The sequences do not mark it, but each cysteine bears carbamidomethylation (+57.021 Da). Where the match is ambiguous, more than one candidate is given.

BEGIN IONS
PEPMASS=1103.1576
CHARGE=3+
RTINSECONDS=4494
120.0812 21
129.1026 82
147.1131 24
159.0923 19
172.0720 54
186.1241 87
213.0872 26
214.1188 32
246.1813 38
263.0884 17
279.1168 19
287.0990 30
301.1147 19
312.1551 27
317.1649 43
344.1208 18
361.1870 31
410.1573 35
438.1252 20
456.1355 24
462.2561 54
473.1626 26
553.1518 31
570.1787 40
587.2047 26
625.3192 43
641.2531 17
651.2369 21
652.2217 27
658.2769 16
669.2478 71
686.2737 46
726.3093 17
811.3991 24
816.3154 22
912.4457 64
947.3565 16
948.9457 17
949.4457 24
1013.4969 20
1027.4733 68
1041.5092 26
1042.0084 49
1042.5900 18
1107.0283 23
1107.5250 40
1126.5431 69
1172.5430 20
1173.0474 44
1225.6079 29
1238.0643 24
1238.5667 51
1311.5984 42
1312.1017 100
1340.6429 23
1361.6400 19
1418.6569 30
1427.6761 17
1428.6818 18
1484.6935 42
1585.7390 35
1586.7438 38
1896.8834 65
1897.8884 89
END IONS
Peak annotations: imm F = 120.0812 | y1-H2O = 129.1026 | y1 = 147.1131 | imm W = 159.0923 | b2 = 172.0720 | GK internal = 186.1241 | PD internal = 213.0872 | NV internal = 214.1188 | y2 = 246.1813 | MM internal = 263.0884 | FM internal = 279.1168 | b3 = 287.0990 | GEN internal = 301.1147 | PDV internal = 312.1551 | MGK internal = 317.1649 | b4 = 344.1208 | NVF internal = 361.1870 | FMM internal = 410.1573 | b5-NH3 = 456.1355 | y4 = 462.2561 | b5 = 473.1626 | b6-NH3 = 570.1787 | b6 = 587.2047 | y5 = 625.3192 | a7 = 658.2769 | b7-NH3 = 669.2478 | b7 = 686.2737 | y6 = 811.3991 | b8-NH3 = 816.3154 | y7 = 912.4457 | b9-NH3 = 947.3565 | y17^2+ = 948.9457 | y17^2+ M+1 = 949.4457 | y8 = 1027.4733 | y19^2+ = 1041.5092 | y19^2+ M+1 = 1042.0084 | y20^2+ = 1107.0283 | y20^2+ M+1 = 1107.5250 | y9 = 1126.5431 | y21^2+ = 1172.5430 | y21^2+ M+1 = 1173.0474 | y10 = 1225.6079 | y22^2+ = 1238.0643 | y22^2+ M+1 = 1238.5667 | y23^2+ = 1311.5984 | y23^2+ M+1 = 1312.1017 | y11 = 1340.6429 | y12 = 1427.6761 | y12 M+1 = 1428.6818 | y13 = 1484.6935 | y14 = 1585.7390 | y14 M+1 = 1586.7438 | y17 = 1896.8834 | y17 M+1 = 1897.8884
Likeliest peptide: NGDGENVFMMMGKPDVTGSDVVDTWYSEVK
Estimated probability: 0.99
Elemental formula: C142H215N35O50S3
Theoretical neutral mass: 3306.4519 Da
Precursor mass error: -0.3 ppm
Intensity explained: 90%
Protein: Golgi-associated plant pathogenesis-related protein 1-like (LOC116287103, A0A6P8H1R0)
Observed mass: 3306.451 Da
Stretches of unproven order: N1-G2, G12-K13, P14-V16, S27-E28

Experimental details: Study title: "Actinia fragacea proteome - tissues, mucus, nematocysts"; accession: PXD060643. The sample was sourced from Actinia fragacea. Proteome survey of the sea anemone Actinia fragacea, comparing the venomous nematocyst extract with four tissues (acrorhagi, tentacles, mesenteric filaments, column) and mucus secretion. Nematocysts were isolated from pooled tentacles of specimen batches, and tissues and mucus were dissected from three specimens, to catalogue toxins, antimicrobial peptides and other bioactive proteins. Experimental condition: extract: SDT buffer protein extract, trypsin digest. Digestion: trypsin. Spectra were recorded on Q Exactive HF using HCD fragmentation.